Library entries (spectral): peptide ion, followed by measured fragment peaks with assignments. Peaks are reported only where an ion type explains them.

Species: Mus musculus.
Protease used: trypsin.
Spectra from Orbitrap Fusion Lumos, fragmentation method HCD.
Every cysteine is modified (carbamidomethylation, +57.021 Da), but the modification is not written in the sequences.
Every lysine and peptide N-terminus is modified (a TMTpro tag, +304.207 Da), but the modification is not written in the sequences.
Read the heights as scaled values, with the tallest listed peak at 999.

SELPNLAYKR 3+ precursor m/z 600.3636
136.076	102	Imm-Y
175.119	452	y1
305.215	249	tag ion
392.248	166	b1
521.289	479	b2
583.356	312	y7²⁺
590.396	136	y2-NH3
594.691	87	prec-NH3³⁺
606.380	104	a3
634.374	859	b3
639.898	345	y8²⁺
753.457	186	y3-NH3
824.502	190	y4-NH3
841.524	121	y4
845.469	345	b5
958.556	110	b6
1029.588	90	b7
1148.669	160	y7-NH3
1165.702	999	y7
1278.791	161	y8
Probability: 99%

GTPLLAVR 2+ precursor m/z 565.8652
158.092	79	y1-NH3
175.119	999	y1
257.161	114	y2-NH3
305.215	203	tag ion
328.198	124	y3-NH3
345.225	74	y3
362.236	70	b1
395.266	156	int PLLA
463.284	372	b2
556.862	208	prec-H2O²⁺
645.423	76	a4
651.419	89	y6-NH3
668.447	239	y6
673.422	758	b4
786.505	361	b5
857.544	443	b6
Probability: 99%

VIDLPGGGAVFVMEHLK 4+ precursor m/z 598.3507
110.071	65	Imm-H
120.081	62	Imm-F
155.081	71	int PG
212.103	56	int PGG
243.110	47	int GGGA
247.144	40	int VF
269.125	43	int PGGG
305.215	114	tag ion
340.162	110	int PGGGA
351.235	72	y3²⁺
376.288	50	a1
404.284	196	b1
439.231	85	int PGGGAV
451.320	349	y1
481.279	40	y5²⁺
517.369	67	b2
530.812	60	y6²⁺
549.308	155	y13³⁺
564.405	172	y2
604.349	90	y7²⁺
632.394	999	b3
701.462	121	y3
717.487	55	a4
717.910	51	y10²⁺
745.478	374	b4
746.419	48	y11²⁺
774.932	255	y12²⁺
823.459	188	y13²⁺
830.502	49	y4
961.544	140	y5
1060.616	63	y6
1207.682	65	y7
Probability: 99%